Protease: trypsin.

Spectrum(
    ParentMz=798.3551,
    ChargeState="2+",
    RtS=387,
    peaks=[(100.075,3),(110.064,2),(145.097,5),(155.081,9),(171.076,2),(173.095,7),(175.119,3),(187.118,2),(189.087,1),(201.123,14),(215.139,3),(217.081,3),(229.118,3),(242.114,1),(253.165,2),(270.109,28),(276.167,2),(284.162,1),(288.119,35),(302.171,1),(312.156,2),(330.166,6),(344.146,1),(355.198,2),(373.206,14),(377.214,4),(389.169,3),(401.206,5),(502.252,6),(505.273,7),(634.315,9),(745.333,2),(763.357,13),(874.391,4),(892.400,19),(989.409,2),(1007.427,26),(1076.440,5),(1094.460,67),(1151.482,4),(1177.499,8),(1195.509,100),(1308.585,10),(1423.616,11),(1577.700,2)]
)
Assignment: no peptide assigned
Neutral mass: 1594.696 Da